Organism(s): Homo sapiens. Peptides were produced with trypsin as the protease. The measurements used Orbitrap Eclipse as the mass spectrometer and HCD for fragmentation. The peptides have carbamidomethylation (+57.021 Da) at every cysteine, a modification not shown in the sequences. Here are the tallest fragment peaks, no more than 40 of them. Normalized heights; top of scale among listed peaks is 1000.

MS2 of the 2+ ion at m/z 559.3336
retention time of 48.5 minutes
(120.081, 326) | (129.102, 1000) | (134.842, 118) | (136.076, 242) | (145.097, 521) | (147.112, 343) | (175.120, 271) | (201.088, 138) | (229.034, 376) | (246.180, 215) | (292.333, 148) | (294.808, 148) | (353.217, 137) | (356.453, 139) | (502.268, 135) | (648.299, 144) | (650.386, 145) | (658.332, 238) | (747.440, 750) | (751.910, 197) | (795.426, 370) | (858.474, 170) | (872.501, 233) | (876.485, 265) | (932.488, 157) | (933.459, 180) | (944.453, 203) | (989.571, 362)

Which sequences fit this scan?
KLEPSGIFVK
Match probability: 99%
Lower-ranked matches: none in contention

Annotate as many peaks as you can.
147.112 y1 +K, 246.180 y2 +V, 650.386 y6, 747.440 y7 +P, 876.485 y8 +E, 989.571 y9 +L, 872.501 b8, 129.102 y1-H2O, 858.474 y8-H2O, 353.217 b3-H2O, 502.268 internal-PSGIF, 120.081 immonium F

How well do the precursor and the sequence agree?
Theory gives m/z 559.3344; the error is then -1.5 ppm.

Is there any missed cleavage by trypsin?
Total missed: 1 (after K1).

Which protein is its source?
Multiple PDZ domain protein (MPDZ, O75970), residues 399 to 408.